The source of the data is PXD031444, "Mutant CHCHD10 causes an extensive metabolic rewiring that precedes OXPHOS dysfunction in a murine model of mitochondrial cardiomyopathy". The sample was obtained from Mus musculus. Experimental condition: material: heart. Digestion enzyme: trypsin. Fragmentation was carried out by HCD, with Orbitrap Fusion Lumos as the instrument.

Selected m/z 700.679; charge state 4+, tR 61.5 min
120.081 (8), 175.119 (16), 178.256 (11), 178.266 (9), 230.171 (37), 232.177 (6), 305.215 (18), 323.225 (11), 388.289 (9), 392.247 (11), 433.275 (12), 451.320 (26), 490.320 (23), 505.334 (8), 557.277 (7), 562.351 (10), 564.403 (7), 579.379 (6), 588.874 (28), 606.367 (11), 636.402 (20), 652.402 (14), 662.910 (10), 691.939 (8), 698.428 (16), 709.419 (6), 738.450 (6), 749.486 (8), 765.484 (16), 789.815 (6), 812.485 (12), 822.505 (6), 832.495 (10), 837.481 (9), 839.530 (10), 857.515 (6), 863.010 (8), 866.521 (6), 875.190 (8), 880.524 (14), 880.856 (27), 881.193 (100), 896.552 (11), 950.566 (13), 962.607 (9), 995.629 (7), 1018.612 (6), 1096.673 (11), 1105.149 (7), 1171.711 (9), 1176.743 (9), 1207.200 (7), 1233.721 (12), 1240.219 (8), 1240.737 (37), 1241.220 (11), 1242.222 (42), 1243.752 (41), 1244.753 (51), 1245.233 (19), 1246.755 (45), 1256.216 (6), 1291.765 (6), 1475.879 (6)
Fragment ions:
y1 +R 175.119
y5 962.607
y7 +TI 1176.743
y7(2+) 588.874
y8 +D 1291.765
y10 +AI 1475.879
y10(2+) 738.450
y16(3+) 789.815
b1 +(+304.21)-Q 433.275
b6(2+) 606.367
b7(2+) +I 662.910
b8(2+) +A 698.428
b10(2+) +ID 812.485
b11(2+) +T 863.010
y4-NH3 832.495
y13-NH3(2+) 880.524
y14-NH3(2+) 1096.673
whole tag 305.215
Candidate sequences:
  (+304.21)-QTGK(+304.21)TSIAIDTIINQK(+304.21)R, 0.99
Modified residues: a TMTpro tag on the N-terminus, a TMTpro tag on K4 and a TMTpro tag on K16; Formula: C104[13C]21H218N28[15N]6O36; Explained intensity: 21%; Bond coverage: 9 of 16; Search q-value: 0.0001; Protein's organism: Mus musculus; Order not fixed by the main ion series: T2-S6, I13-K16